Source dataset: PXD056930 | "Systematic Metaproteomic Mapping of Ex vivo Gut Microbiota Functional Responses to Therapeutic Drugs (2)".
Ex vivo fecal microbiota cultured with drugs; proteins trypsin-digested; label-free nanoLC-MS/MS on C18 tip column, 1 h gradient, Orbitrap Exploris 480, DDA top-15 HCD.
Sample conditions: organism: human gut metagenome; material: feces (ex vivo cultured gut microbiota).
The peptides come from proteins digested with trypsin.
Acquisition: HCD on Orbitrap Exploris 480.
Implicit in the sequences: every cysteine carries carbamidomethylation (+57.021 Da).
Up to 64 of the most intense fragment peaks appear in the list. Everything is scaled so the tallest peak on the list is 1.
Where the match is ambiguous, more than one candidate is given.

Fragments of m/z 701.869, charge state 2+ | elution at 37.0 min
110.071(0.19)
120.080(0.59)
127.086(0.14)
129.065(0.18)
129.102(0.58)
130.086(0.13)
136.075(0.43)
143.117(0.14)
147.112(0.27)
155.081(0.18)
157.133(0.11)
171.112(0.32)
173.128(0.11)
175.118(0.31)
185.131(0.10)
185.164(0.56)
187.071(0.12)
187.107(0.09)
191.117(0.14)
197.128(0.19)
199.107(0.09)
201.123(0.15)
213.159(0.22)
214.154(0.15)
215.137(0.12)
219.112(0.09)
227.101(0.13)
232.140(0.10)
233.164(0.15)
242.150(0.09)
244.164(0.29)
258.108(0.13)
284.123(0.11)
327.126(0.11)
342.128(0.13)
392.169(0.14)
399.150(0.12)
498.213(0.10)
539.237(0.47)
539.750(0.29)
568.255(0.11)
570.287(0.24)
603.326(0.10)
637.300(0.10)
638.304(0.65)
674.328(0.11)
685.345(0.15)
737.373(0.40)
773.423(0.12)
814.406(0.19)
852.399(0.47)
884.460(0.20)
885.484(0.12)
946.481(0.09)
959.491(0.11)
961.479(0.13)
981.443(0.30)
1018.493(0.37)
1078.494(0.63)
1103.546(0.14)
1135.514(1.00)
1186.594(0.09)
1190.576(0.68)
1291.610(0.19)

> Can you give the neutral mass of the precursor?
The expression (m/z − 1.00728) × 2 evaluates to 1401.723 Da.

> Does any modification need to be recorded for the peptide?
None to report.

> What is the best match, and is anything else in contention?
IVSGSGEAVEWLR (confidence 0.99)

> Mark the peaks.
175.12: y1 | 185.16: a2 | 213.16: b2 | 603.33: y4 | 773.42: y6 | 884.46: y7-H2O | 959.49: y8 | 1103.55: y10 | 1190.58: y11
Probable co-eluting peptide: IGVGPEDVVFCGR/2 at m/z 702.85, with 171.11: b2 | 232.14: y2 | 392.17: y3 | 539.24: y4 | 638.30: y5 | 737.37: y6 | 852.40: y7 | 981.44: y8 | 1078.49: y9 | 1135.51: y10 | 1291.61: y12